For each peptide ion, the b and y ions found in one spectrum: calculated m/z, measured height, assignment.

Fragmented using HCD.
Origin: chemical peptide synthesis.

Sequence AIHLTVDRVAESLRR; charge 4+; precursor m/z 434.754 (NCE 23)
175.119=2 (y_1)
185.128=5 (b_2)
266.172=5 (y_4 2+)
322.187=11 (b_3)
329.533=7 (y_8 3+)
434.581=23 (y_11 3+)
472.276=57 (y_12 3+)
517.962=100 (y_13 3+)
555.657=2 (y_14 3+)
603.336=2 (b_11 2+)
651.368=4 (y_11 2+)

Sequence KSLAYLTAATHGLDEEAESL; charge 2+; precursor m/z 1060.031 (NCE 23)
216.134=1 (b_2)
219.134=3 (y_2)
329.218=2 (b_3)
348.177=2 (y_3)
400.255=6 (b_4)
419.214=2 (y_4)
548.256=3 (y_5)
563.319=7 (b_5)
676.403=12 (b_6)
677.299=4 (y_6)
721.886=4 (b_14 2+)
777.451=6 (b_7)
786.407=6 (b_15 2+)
792.326=2 (y_7)
848.488=7 (b_8)
850.928=26 (b_16 2+)
886.447=36 (b_17 2+)
919.525=8 (b_9)
950.968=100 (b_18 2+)
962.431=5 (y_9)
994.484=55 (b_19 2+)
995.984=1 (y_19 2+)
1020.572=7 (b_10)
1099.490=6 (y_10)
1157.631=7 (b_11)
1200.538=6 (y_11)
1214.653=1 (b_12)
1271.575=5 (y_12)
1327.737=3 (b_13)
1342.612=3 (y_13)
1442.764=2 (b_14)
1443.660=3 (y_14)

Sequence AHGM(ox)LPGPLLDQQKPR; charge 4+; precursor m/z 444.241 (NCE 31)
175.119=22 (y_1)
207.084=6 (b_4 2+)
209.103=27 (b_2)
266.125=32 (b_3)
272.172=53 (y_2)
312.152=7 (b_6 2+)
328.696=5 (y_5 2+)
340.663=3 (b_7 2+)
365.549=33 (y_9 3+)
386.209=17 (y_6 2+)
389.189=2 (b_8 2+)
400.267=18 (y_3)
413.160=86 (b_4)
416.907=14 (y_11 3+)
442.751=49 (y_7 2+)
499.293=36 (y_8 2+)
526.244=100 (b_5)
528.325=19 (y_4)
547.819=85 (y_9 2+)
568.307=7 (y_15 3+)
576.330=66 (y_10 2+)
624.857=30 (y_11 2+)
656.384=42 (y_5)
680.318=20 (b_7)
771.411=65 (y_6)
884.495=51 (y_7)
997.579=21 (y_8)
1094.632=2 (y_9)
1151.653=3 (y_10)

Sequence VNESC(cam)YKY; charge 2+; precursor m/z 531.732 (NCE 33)
182.081=88 (y_1)
214.119=31 (b_2)
310.176=100 (y_2)
343.161=19 (b_3)
430.193=42 (b_4)
473.239=31 (y_3)
482.197=29 (y_7 2+)
590.224=41 (b_5)
633.270=26 (y_4)
720.302=38 (y_5)
753.287=40 (b_6)
849.345=56 (y_6)
881.382=20 (b_7)
963.388=55 (y_7)

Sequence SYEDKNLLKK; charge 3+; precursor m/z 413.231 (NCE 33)
147.113=100 (y_1)
251.103=19 (b_2)
251.192=2 (y_4 2+)
275.208=49 (y_2)
372.261=15 (y_6 2+)
388.292=23 (y_3)
429.774=16 (y_7 2+)
494.295=15 (y_8 2+)
501.376=20 (y_4)
575.827=11 (y_9 2+)
615.419=30 (y_5)
737.310=5 (b_6)
743.514=10 (y_6)
858.541=10 (y_7)
987.583=3 (y_8)

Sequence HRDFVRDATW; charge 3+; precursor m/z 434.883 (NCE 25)
205.097=27 (y_1)
294.167=1 (b_2)
306.145=4 (y_2)
406.220=2 (b_6 2+)
409.194=2 (b_3)
463.733=15 (b_7 2+)
499.252=19 (b_8 2+)
549.776=100 (b_9 2+)
583.291=1 (y_9 2+)
648.310=2 (y_5)
894.447=1 (y_7)

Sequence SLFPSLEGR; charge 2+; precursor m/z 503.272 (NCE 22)
201.123=31 (b_2)
232.140=2 (y_2)
329.680=32 (y_6 2+)
348.192=23 (b_3)
403.214=69 (y_7 2+)
561.299=5 (y_5)
658.352=100 (y_6)
805.420=25 (y_7)

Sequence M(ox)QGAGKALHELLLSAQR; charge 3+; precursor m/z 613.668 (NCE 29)
175.119=9 (y_1)
276.101=31 (b_2)
303.178=3 (y_2)
333.123=10 (b_3)
374.215=11 (y_3)
387.202=1 (b_8 2+)
404.160=6 (b_4)
455.732=14 (b_9 2+)
461.247=43 (y_4)
520.253=33 (b_10 2+)
533.804=19 (y_9 2+)
574.331=69 (y_5)
576.795=33 (b_11 2+)
590.346=4 (y_10 2+)
625.864=7 (y_11 2+)
633.337=20 (b_12 2+)
660.313=3 (b_7)
687.415=56 (y_6)
689.879=9 (b_13 2+)
718.423=21 (y_13 2+)
733.395=1 (b_14 2+)
753.941=16 (y_14 2+)
773.397=7 (b_8)
782.452=100 (y_15 2+)
800.499=44 (y_7)
846.481=6 (y_16 2+)
910.456=1 (b_9)
929.541=39 (y_8)
1066.600=13 (y_9)
1179.684=4 (y_10)
1250.722=4 (y_11)